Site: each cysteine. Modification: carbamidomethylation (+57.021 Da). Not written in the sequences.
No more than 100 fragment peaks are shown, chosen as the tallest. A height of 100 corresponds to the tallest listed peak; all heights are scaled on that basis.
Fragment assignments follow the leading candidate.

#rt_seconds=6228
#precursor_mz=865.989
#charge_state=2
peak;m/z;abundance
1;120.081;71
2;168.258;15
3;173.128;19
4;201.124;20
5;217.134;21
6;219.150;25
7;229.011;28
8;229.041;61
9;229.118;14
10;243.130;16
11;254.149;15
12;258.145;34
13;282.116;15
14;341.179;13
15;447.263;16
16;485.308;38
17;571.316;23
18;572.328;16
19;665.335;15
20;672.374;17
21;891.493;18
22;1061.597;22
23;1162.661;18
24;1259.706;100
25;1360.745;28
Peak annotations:
- immonium F, 120.081
- a(2), 173.128
- b(2), 201.124
- b(3), 258.145
- y(6), 665.335
- y(13)-NH3 2+, 672.374
- y(8), 891.493
- y(10), 1061.597
- y(11), 1162.661
- y(12), 1259.706
- y(13), 1360.745
Ranking:
1) SLGLTPTGILIFEGANK 0.99
Formula: C79H131N19O24; Calculated monoisotopic mass: 1729.9614 Da; Source protein: Band 4.1-like protein 4B (EPB41L4B, Q9H329); Protein positions: 288-304; Precursor neutral mass: 1729.963 Da; Termini: one end was not made by the enzyme; Stretches of unproven order: S1-L2, G8-I9, F12-K17

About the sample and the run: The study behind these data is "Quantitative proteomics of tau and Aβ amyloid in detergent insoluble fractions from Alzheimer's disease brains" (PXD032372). The sample was taken from Homo sapiens. The sample: material: frontal cortex; clinical group: Alzheimer's disease. Protease for the digest: trypsin. For these measurements the instrument was Orbitrap Eclipse and fragmentation was done by HCD.